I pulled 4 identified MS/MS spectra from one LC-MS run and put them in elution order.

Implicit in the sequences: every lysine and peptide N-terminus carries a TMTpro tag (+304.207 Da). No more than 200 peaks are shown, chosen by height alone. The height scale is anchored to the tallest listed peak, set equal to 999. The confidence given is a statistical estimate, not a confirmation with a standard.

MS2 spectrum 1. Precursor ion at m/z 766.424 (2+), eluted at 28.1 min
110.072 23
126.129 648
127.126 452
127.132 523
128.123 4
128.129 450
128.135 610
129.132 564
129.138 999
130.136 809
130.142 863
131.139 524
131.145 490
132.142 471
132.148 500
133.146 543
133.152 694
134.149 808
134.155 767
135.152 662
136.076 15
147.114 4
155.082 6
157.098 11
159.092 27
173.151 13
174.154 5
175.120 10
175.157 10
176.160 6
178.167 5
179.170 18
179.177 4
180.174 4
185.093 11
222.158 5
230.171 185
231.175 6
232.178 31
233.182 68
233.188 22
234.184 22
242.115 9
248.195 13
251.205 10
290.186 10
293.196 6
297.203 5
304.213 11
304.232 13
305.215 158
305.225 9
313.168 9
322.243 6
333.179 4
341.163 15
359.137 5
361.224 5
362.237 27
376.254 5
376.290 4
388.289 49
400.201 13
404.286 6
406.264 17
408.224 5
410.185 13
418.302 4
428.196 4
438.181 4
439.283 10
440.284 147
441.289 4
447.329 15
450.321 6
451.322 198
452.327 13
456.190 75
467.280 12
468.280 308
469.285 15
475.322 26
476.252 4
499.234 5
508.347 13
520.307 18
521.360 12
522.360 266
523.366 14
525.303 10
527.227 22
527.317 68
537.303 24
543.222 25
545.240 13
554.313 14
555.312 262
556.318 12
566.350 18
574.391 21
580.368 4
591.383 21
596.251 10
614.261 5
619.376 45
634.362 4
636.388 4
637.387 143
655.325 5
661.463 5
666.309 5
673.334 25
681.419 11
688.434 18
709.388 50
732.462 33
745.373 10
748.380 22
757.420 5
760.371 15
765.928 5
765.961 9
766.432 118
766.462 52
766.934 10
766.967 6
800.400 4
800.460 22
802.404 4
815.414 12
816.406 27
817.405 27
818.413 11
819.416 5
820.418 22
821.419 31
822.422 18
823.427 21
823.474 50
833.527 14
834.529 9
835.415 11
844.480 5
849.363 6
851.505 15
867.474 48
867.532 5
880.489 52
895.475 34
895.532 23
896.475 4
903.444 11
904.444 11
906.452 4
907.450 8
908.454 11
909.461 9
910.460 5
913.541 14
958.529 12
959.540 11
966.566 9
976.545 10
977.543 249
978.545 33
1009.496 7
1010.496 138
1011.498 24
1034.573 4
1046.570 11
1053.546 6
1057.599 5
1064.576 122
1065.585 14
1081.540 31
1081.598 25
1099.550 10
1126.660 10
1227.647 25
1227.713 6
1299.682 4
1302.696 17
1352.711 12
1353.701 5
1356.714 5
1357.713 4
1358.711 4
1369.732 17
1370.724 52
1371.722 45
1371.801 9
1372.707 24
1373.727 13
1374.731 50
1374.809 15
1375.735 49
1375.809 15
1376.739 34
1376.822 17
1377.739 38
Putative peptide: YSPGWDAK - probable
Observed mass: 1530.833 Da
Fragment assignments: 129.138 tag reporter | 130.142 tag reporter | 130.136 tag reporter | 134.149 tag reporter | 134.155 tag reporter | 133.152 tag reporter | 135.152 tag reporter | 126.129 tag reporter | 128.135 tag reporter | 129.132 tag reporter | 133.146 tag reporter | 131.139 tag reporter | 127.132 tag reporter | 132.148 tag reporter | 131.145 tag reporter | 132.142 tag reporter | 127.126 tag reporter | 128.129 tag reporter | 468.280 b1 | 522.360 y2 | 555.312 b2 | 977.543 y6 | 451.322 y1 | 305.215 cleaved tag | 440.284 a1 | 637.387 y3 | 1010.496 b6 | 1064.576 y7 | 766.432 p^2+ | 456.190 int PGWD | 527.317 a2 | 880.489 y5 | 709.388 b4 | 823.474 y4 | 867.474 a5 | 619.376 y3-18 | 895.475 b5 | 978.545 y6 M+1 | 1081.540 b7 | 159.092 imm(W) | 537.303 b2-18 | 1011.498 b6 M+1 | 527.227 int PGWDA | 469.285 b1 M+1 | 136.076 imm(Y) | 341.163 int PGW | 523.366 y2 M+1 | 1065.585 y7 M+1 | 452.327 y1 M+1 | 556.318 b2 M+1 | 1046.570 y7-18 | 157.098 int SP-28 | 185.093 int SP | 766.934 p^2+ M+1 | 242.115 int SPG | 155.082 int PG | 757.420 p-18^2+ | 359.137 int GWD | 128.123 tag reporter | 441.289 a1 M+1 | 896.475 b5 M+1 | 428.196 int SPGW
Looks chimeric with: TGGVLYADK/2 at m/z 766.46, with 520.307 b3 | 566.350 y2 | 732.462 b5 | 895.532 b6 | 913.541 y5 | 966.566 b7 | 1081.598 b8

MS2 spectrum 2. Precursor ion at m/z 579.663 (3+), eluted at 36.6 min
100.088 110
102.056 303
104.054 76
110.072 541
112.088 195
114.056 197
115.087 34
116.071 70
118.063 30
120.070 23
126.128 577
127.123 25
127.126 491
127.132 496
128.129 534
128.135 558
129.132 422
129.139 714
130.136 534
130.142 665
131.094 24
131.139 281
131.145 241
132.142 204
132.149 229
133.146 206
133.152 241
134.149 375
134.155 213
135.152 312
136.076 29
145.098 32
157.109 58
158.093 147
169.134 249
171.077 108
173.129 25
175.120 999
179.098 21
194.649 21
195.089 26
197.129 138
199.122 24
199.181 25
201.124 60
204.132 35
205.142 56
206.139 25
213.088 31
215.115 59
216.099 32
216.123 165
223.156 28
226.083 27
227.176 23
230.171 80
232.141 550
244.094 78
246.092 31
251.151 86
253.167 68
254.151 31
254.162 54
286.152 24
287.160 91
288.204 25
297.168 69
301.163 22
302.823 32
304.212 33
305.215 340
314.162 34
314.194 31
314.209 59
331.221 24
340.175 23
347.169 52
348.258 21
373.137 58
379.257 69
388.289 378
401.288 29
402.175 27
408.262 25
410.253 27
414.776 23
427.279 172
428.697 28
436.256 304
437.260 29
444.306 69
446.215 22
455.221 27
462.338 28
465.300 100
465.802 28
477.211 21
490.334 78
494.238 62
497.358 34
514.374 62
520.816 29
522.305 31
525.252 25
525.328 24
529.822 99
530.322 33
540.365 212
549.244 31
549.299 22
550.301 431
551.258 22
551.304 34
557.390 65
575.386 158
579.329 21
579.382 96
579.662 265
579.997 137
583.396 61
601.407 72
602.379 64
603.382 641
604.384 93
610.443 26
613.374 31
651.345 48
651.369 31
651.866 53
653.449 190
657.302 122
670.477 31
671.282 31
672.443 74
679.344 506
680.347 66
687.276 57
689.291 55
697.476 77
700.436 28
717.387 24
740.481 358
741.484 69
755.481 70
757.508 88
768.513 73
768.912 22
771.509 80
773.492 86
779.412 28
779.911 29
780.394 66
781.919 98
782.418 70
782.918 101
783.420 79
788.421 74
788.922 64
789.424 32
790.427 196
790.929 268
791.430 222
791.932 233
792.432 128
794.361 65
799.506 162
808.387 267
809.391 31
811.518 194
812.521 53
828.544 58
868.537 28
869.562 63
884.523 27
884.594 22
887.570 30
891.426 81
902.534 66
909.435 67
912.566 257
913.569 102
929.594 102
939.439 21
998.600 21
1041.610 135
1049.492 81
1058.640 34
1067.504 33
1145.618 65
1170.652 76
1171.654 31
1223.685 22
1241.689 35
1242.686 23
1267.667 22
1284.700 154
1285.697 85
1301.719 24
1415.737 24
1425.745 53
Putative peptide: MNEETASLLLRR - secure
Observed mass: 1735.967 Da
Fragment assignments: 175.120 y1 | 129.139 tag reporter | 130.142 tag reporter | 126.128 tag reporter | 128.135 tag reporter | 128.129 tag reporter | 130.136 tag reporter | 679.344 b3 | 127.132 tag reporter | 127.126 tag reporter | 550.301 b2 | 129.132 tag reporter | 134.149 tag reporter | 740.481 y6-17 | 305.215 cleaved tag | 135.152 tag reporter | 436.256 b1 | 102.056 imm(E) | 131.139 tag reporter | 808.387 b4 | 579.662 p^3+ | 912.566 y8-17 | 131.145 tag reporter | 133.152 tag reporter | 132.149 tag reporter | 134.155 tag reporter | 540.365 y4-17 | 133.146 tag reporter | 132.142 tag reporter | 112.088 imm(R-17) | 811.518 y7-17 | 653.449 y5-17 | 427.279 y3-17 | 1284.700 y11-17 | 158.093 y1-17 | 579.997 p^3+ M+1 | 1041.610 y9-17 | 929.594 y8 | 913.569 y8-17 M+1 | 465.300 y8^2+ | 529.822 y9^2+ | 757.508 y6 | 1285.697 y11-17 M+1 | 891.426 b5-18 | 1049.492 b7-18 | 244.094 int NE | 1170.652 y10-17 | 104.054 imm(M) | 444.306 y3 | 741.484 y6-17 M+1 | 379.257 y6^2+ | 909.435 b5 | 680.347 b3 M+1 | 780.394 a4 | 557.390 y4 | 201.124 int SL | 314.209 int SLL | 373.137 int NEE | 157.109 y1-18 | 828.544 y7 | 812.521 y7-17 M+1 | 651.345 a3 | 551.304 b2 M+1 | 1058.640 y9 | 530.322 y9^2+ M+1 | 1067.504 b7 | 216.099 int NE-28 | 809.391 b4 M+1 | 1171.654 y10-17 M+1 | 522.305 a2 | 670.477 y5 | 651.369 y11^2+ | 314.194 y2-17 | 437.260 b1 M+1 | 520.816 y9-18^2+ | 465.802 y8^2+ M+1 | 226.083 int NE-18 | 173.129 int SL-28 | 199.181 int LL-28 | 127.123 tag reporter | 408.262 a1 | 1301.719 y11 | 331.221 y2 | 227.176 int LL | 414.776 y7^2+

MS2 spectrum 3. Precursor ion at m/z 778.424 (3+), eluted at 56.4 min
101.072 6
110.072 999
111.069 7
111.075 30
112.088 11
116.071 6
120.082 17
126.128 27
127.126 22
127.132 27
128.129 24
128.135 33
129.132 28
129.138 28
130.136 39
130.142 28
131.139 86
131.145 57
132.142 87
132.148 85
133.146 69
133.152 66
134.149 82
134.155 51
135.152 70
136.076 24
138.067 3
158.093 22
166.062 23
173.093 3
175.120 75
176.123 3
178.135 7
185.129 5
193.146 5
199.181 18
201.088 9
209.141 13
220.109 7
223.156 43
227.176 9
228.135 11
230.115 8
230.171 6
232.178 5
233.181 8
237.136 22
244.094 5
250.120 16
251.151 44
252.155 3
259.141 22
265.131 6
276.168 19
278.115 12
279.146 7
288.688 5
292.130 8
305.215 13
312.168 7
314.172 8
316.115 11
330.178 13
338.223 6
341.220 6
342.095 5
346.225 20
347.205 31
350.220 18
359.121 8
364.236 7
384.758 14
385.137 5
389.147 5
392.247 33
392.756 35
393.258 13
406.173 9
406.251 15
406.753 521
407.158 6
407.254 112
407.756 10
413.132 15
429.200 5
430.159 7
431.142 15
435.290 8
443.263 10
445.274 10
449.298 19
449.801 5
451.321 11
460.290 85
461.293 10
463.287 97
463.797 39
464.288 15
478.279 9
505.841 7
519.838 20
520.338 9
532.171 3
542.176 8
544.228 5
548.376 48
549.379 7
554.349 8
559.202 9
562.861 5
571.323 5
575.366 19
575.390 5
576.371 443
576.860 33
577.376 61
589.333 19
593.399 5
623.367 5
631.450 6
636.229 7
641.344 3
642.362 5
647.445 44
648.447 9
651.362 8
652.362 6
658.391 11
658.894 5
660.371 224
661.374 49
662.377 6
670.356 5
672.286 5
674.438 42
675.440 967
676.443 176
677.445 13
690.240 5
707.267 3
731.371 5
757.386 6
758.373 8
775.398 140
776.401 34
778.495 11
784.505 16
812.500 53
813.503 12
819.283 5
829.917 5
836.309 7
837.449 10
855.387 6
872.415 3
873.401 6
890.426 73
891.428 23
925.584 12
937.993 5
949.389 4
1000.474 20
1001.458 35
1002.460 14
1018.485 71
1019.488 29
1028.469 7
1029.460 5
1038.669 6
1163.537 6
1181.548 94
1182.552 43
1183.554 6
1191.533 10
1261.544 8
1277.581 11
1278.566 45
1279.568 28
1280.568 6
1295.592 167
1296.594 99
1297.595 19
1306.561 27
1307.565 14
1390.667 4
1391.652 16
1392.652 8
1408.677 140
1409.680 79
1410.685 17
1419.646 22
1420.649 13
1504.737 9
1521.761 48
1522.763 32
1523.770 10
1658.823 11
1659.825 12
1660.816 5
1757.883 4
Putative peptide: SAIVHLINYQDDAELATR - secure
Observed mass: 2332.250 Da
Fragment assignments: 110.072 imm(H) | 675.440 b4 | 406.753 b5^2+ | 576.371 b3 | 660.371 y6 | 676.443 b4 M+1 | 1295.592 y11 | 1408.677 y12 | 775.398 y7 | 407.254 b5^2+ M+1 | 1296.594 y11 M+1 | 463.287 b2 | 1181.548 y10 | 132.142 tag reporter | 131.139 tag reporter | 460.290 y4 | 132.148 tag reporter | 134.149 tag reporter | 1409.680 y12 M+1 | 175.120 y1 | 890.426 y8 | 1018.485 y9 | 135.152 tag reporter | 133.146 tag reporter | 133.152 tag reporter | 577.376 b3 M+1 | 131.145 tag reporter | 812.500 b5 | 134.155 tag reporter | 661.374 y6 M+1 | 548.376 a3 | 1521.761 y13 | 1278.566 y11-17 | 251.151 int HL | 647.445 a4 | 223.156 int HL-28 | 1182.552 y10 M+1 | 130.136 tag reporter | 1001.458 y9-17 | 776.401 y7 M+1 | 576.860 b8^2+ | 392.247 b1 | 128.135 tag reporter | 1522.763 y13 M+1 | 347.205 y3 | 111.075 imm(H) M+1 | 1019.488 y9 M+1 | 129.138 tag reporter | 129.132 tag reporter | 130.142 tag reporter | 1279.568 y11-17 M+1 | 127.132 tag reporter | 126.128 tag reporter | 128.129 tag reporter | 136.076 imm(Y) | 891.428 y8 M+1 | 237.136 int VH | 158.093 y1-17 | 127.126 tag reporter | 259.141 y2-17 | 519.838 b7^2+ | 1000.474 y9-18 | 589.333 y5 | 276.168 y2 | 1297.595 y11 M+2 | 199.181 int LI-28 | 350.220 int IVH | 1410.685 y12 M+2 | 250.120 int NY-28 | 1391.652 y12-17 | 784.505 a5 | 464.288 b2 M+1 | 431.142 int DDAE | 1002.460 y9-17 M+1 | 677.445 b4 M+2 | 209.141 int VH-28 | 330.178 y3-17 | 305.215 cleaved tag | 925.584 b6 | 813.503 b5 M+1 | 1659.825 y14 M+1 | 278.115 int NY | 228.135 int IN | 1658.823 y14 | 316.115 int DAE | 112.088 imm(R-17) | 658.391 b9^2+ | 1277.581 y11-18 | 461.293 y4 M+1 | 407.756 b5^2+ M+2 | 443.263 y4-17 | 1523.770 y13 M+2 | 837.449 b12^2+ | 445.274 b2-18 | 406.173 int NYQ | 227.176 int LI | 520.338 b7^2+ M+1 | 1504.737 y13-17 | 478.279 int HLIN | 201.088 int AE | 648.447 a4 M+1 | 292.130 int YQ | 1392.652 y12-17 M+1 | 314.172 int AEL | 758.373 y7-17 | 435.290 a2 | 359.121 int QDD | 430.159 int QDDA | 364.236 int HLI | 549.379 a3 M+1 | 757.386 y7-18 | 1038.669 b7 | 101.072 imm(Q) | 341.220 int LIN | 873.401 y8-17 | 662.377 y6 M+2 | 1163.537 y10-18 | 407.158 int YQD | 1280.568 y11-17 M+2 | 1183.554 y10 M+2 | 829.917 y14^2+ | 642.362 y6-18 | 1660.816 y14 M+2 | 429.200 int DAEL | 185.129 int AI | 658.894 b9^2+ M+1 | 571.323 y5-18 | 244.094 int QD | 1757.883 y15 | 1390.667 y12-18 | 872.415 y8-18 | 176.123 y1 M+1 | 173.093 int AT | 252.155 int HL M+1

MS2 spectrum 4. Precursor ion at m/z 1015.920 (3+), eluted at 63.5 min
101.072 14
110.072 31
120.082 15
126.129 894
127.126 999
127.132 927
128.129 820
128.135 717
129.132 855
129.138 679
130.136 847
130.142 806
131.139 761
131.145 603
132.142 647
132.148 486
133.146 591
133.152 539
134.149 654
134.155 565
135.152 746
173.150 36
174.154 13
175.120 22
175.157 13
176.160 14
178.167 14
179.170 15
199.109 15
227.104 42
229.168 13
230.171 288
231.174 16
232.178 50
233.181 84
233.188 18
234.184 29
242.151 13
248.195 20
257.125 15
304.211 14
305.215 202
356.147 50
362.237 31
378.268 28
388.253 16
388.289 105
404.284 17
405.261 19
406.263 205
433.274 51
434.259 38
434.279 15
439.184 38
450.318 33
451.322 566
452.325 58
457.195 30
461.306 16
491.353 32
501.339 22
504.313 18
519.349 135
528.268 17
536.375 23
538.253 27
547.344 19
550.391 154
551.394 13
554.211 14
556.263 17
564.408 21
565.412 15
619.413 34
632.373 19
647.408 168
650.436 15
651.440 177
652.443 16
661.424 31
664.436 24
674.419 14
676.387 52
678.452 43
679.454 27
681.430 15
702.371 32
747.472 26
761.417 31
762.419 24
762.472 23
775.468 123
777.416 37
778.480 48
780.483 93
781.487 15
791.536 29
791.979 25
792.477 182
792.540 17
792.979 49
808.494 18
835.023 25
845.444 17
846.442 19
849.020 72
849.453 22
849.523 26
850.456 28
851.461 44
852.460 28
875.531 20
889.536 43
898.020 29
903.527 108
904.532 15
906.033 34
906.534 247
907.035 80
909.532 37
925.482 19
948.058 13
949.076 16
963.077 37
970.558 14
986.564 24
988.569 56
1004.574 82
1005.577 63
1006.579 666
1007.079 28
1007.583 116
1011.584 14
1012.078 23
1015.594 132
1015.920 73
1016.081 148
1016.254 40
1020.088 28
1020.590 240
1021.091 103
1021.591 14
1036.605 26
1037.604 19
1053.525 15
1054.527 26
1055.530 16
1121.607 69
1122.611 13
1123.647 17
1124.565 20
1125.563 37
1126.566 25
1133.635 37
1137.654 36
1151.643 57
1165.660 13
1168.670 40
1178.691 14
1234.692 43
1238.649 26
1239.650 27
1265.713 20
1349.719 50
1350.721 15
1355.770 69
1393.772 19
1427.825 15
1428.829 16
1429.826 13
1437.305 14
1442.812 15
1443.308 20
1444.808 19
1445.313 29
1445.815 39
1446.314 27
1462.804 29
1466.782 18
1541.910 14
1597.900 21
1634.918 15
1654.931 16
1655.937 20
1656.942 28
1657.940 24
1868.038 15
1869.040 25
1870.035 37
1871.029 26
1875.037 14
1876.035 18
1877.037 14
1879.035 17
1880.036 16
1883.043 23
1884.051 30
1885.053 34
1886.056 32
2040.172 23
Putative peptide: TLQQQTFKIDIDPEETVK - secure
Observed mass: 3044.738 Da
Fragment assignments: 127.126 tag reporter | 127.132 tag reporter | 126.129 tag reporter | 129.132 tag reporter | 130.136 tag reporter | 128.129 tag reporter | 130.142 tag reporter | 131.139 tag reporter | 135.152 tag reporter | 128.135 tag reporter | 129.138 tag reporter | 1006.579 y6 | 134.149 tag reporter | 132.142 tag reporter | 131.145 tag reporter | 133.146 tag reporter | 451.322 y1 | 134.155 tag reporter | 133.152 tag reporter | 132.148 tag reporter | 906.534 b10^2+ | 1020.590 b12^2+ | 406.263 b1 | 305.215 cleaved tag | 792.477 b8^2+ | 651.440 y3 | 647.408 b3 | 550.391 y2 | 519.349 b2 | 775.468 b4 | 1007.583 y6 M+1 | 903.527 b5 | 1021.091 b12^2+ M+1 | 780.483 y4 | 1004.574 b6 | 907.035 b10^2+ M+1 | 1015.920 p^3+ | 849.020 b9^2+ | 1121.607 y7 | 1005.577 b6 M+1 | 452.325 y1 M+1 | 1151.643 b7 | 988.569 y6-18 | 1349.719 y9 | 356.147 int PEE | 792.979 b8^2+ M+1 | 1234.692 y8 | 227.104 int PE | 1016.254 p^3+ M+1 | 1133.635 b14^2+ | 909.532 y5 | 963.077 b11^2+ | 619.413 a3 | 491.353 a2 | 661.424 int KID | 457.195 int PEET | 1462.804 y10 | 898.020 b10-17^2+ | 378.268 a1 | 849.523 b9^2+ M+1 | 747.472 a4 | 986.564 b6-18 | 762.472 y4-18 | 2040.172 b12 | 1012.078 b12-17^2+ | 501.339 b2-18 | 875.531 a5 | 808.494 int FKID | 556.263 int PEETV | 1123.647 a7 | 652.443 y3 M+1 | 904.532 b5 M+1 | 199.109 int PE-28 | 681.430 int TFK | 781.487 y4 M+1 | 257.125 int QQ | 120.082 imm(F) | 1021.591 b12^2+ M+2 | 101.072 imm(Q) | 1011.584 b12-18^2+ | 1122.611 y7 M+1 | 242.151 int LQ | 551.394 y2 M+1 | 948.058 y11^2+
Looks chimeric with: QAQEYEALLNIK/2 at m/z 1014.59, with 504.313 b2 | 564.408 y2 | 632.373 b3 | 678.452 y3 | 761.417 b4 | 791.536 y4 | 1053.525 b6 | 1124.565 b7 | 1350.721 b9

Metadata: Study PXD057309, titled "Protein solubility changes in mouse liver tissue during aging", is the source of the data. Taxon: Mus musculus. Conditions of this sample: run type: fraction series; material: liver; fraction: 48. Digestion was done with trypsin. For these measurements the instrument was Orbitrap Exploris 480 and fragmentation was done by HCD.